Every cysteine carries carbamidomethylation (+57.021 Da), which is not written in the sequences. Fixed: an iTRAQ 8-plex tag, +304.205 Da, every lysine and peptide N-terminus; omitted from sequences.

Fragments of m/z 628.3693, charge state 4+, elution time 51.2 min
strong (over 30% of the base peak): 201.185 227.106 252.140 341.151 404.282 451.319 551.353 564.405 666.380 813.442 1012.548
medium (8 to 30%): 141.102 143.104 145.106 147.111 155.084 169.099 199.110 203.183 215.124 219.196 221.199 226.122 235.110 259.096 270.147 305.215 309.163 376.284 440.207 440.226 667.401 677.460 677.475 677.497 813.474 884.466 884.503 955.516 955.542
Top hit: VFN[Deamidated]FAAGPATLPENVLLK
Probability: 0.99
Modifications: deamidation on N3 | Monoisotopic mass: 2509.4406 Da | Explained intensity: 58% | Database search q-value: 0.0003 | Protein match: Phosphoserine aminotransferase (Ahy_Scaffold1g107191, A0A444WUY4) | Protein positions: 66-83 | Organism: Arachis hypogaea | Residues whose order the peaks leave open: P8-V15
Peaks accounted for: PA-CO internal 141.10, PA internal 169.10, PAT internal 270.15, cleaved tag 305.22, a(1) 376.28, b(1) 404.28, y(1) 451.32, b(2) 551.35, y(2) 564.41, b(3) 666.38, y(3) 677.50, b(4) 813.44, b(5) 884.47, b(6) 955.52, b(7) 1012.55

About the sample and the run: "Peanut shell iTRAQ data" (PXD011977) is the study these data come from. Sample source (organism): Arachis hypogaea. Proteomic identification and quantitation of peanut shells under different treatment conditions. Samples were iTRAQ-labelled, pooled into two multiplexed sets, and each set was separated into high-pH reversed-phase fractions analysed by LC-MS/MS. Conditions of this sample: run type: fraction series; material: shell; extract: high-pH reversed-phase peptide fraction; itraq channels: mixed treatment conditions. Proteins were proteolysed with trypsin. These spectra were measured on TripleTOF 5600.